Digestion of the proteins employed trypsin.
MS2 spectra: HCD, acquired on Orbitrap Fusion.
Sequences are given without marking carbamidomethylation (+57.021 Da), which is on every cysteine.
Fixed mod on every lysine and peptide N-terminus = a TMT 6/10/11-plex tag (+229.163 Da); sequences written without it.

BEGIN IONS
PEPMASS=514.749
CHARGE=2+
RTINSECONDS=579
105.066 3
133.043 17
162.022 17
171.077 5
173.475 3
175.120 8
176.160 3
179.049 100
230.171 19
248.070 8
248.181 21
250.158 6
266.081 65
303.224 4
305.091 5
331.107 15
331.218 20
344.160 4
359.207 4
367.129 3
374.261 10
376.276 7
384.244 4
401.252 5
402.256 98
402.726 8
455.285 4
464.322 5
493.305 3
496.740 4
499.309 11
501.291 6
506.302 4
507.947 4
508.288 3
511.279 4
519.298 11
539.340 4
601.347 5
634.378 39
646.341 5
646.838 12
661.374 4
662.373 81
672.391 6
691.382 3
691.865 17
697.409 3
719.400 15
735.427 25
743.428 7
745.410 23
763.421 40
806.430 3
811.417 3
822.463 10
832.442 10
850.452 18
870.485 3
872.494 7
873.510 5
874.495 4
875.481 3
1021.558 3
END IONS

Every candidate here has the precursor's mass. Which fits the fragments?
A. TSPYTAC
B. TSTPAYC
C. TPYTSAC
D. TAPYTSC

Answer: D

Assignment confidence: very strong, 99%
Assignments: 179.049 (y1) | 266.081 (y2) | 367.129 (y3) | 331.218 (b1) | 402.256 (b2) | 499.309 (b3) | 662.373 (b4) | 763.421 (b5) | 850.452 (b6) | 248.070 (y2-18) | 384.244 (b2-18) | 745.410 (b5-18) | 832.442 (b6-18) | 303.224 (a1) | 374.261 (a2) | 634.378 (a4) | 735.427 (a5) | 822.463 (a6) | 133.043 (imm. C(cam)) | 230.171 (whole tag)